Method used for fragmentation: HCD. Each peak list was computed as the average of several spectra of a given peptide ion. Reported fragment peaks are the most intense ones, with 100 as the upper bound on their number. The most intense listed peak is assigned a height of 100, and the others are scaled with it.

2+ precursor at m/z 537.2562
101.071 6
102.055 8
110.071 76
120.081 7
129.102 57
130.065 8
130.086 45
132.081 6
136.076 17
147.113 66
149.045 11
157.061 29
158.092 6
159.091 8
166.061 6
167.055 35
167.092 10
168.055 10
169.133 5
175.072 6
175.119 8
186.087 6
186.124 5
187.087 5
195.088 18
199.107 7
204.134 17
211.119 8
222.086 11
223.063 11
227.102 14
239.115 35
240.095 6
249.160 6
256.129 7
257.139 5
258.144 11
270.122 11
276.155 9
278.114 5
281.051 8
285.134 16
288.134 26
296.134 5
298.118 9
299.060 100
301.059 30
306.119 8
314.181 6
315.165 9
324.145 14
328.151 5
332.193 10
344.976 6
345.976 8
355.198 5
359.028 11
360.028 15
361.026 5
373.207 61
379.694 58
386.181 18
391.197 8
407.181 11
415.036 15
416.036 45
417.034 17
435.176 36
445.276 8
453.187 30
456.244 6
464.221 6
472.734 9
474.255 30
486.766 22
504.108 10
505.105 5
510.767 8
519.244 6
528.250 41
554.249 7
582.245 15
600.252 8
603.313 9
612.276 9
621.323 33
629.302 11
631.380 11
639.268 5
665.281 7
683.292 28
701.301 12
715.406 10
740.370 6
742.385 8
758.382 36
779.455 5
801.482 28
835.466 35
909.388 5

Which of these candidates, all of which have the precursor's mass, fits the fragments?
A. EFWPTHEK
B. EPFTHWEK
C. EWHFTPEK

Answer C: EWHFTPEK.

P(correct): 99%
Peak identities:
| m/z | ion |
|---|---|
| 102.06 | a1+ |
| 110.07 | immonium H |
| 120.08 | immonium F |
| 129.10 | y1-H2O+ |
| 130.09 | y1-NH3+ |
| 147.11 | y1+ |
| 159.09 | immonium W |
| 199.11 | int TP |
| 227.10 | int PE |
| 257.14 | int HF-CO |
| 258.14 | y2-H2O+ |
| 276.16 | y2+ |
| 285.13 | int HF |
| 288.13 | a2+ |
| 298.12 | b2-H2O+ |
| 324.15 | int WH |
| 328.15 | int TPE |
| 355.20 | y3-H2O+ |
| 373.21 | y3+ |
| 379.69 | y6++ |
| 386.18 | int HFT |
| 435.18 | b3-H2O+ |
| 453.19 | b3+ |
| 456.24 | y4-H2O+ |
| 472.73 | y7++ |
| 474.26 | y4+ |
| 528.25 | precursor-H2O++ |
| 582.25 | b4-H2O+ |
| 600.25 | b4+ |
| 603.31 | y5-H2O+ |
| 621.32 | y5+ |
| 683.29 | b5-H2O+ |
| 701.30 | b5+ |
| 740.37 | y6-H2O+ |
| 758.38 | y6+ |
| 909.39 | b7-H2O+ |